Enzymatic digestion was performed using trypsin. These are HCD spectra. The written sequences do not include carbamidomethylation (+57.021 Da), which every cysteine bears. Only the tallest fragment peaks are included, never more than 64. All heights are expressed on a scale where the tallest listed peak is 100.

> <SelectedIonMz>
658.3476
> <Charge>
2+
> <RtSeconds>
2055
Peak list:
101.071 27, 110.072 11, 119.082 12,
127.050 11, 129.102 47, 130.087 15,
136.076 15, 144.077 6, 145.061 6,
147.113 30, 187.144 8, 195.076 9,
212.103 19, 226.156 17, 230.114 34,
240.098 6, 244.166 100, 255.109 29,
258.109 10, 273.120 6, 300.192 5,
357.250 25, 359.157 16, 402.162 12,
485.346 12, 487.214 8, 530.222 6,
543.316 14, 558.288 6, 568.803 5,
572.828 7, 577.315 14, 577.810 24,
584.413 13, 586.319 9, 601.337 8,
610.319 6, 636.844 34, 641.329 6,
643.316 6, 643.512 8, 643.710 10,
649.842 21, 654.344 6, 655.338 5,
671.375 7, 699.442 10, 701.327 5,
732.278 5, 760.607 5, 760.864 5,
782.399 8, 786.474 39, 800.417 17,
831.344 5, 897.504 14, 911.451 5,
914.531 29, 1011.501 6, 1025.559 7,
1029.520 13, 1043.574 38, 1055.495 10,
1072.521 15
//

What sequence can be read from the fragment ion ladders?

Taking the precursor at m/z 658.3476 with its charge of 2+, we get a neutral mass of 1314.681 Da.

y series, C-terminal end first, starting from the mass of water plus a proton (19.018):
y1 147.113: +128.095 = K
y2 244.166: +97.053 = P
y3 357.250: +113.084 = L/I
y4 485.346: +128.096 = K
y5 584.413: +99.067 = V
y6 699.442: +115.029 = D
y7 786.474: +87.032 = S
y8 914.531: +128.057 = Q
y9 1043.574: +129.043 = E
Between the last y ion and the whole peptide (MH+): 272.11 = a gap (residues unknown)

Start at 1.007 (a proton) and follow the b series from the N-terminus:
b(n) 145.061: +144.054 = a gap that could be G + S
b(n) 273.120: +128.059 = Q
b(n) 402.162: +129.042 = E
b(n) 530.222: +128.060 = Q
b(n) 732.278: +202.056 = a gap that could be D + S
b(n) 831.344: +99.066 = V
b(n) 1072.521: +241.177 = a gap that could be K + L/I
Subtract the last b ion from the whole peptide (MH+, less water): 225.16 = a gap that could be K + P

Partial sequence: [gap 144.054]QEQSDVKLPK. L stands for leucine or isoleucine, which have the same mass.

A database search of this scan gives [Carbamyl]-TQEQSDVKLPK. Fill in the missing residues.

144.054 = [Carbamyl]-T (calculated 144.053)
Whole peptide: calculated 1314.678 Da, measured 1314.681.

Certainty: near certain
Ions assigned: 101.07 is Imm-Q, 129.10 is y1-H2O, 130.09 is y1-NH3, 145.06 is b1, 147.11 is y1, 226.16 is y2-H2O, 230.11 is internal QE-CO, 240.10 is internal QE-H2O, 244.17 is y2, 255.11 is b2-H2O, 258.11 is internal QE, 273.12 is b2, 357.25 is y3, 402.16 is b3, 485.35 is y4, 530.22 is b4, 577.32 is y10-H2O(2+), 577.81 is y10-NH3(2+), 584.41 is y5, 586.32 is y10(2+), 699.44 is y6, 732.28 is b6, 786.47 is y7, 831.34 is b7, 897.50 is y8-NH3, 914.53 is y8, 1025.56 is y9-H2O, 1043.57 is y9, 1055.50 is b9-NH3, 1072.52 is b9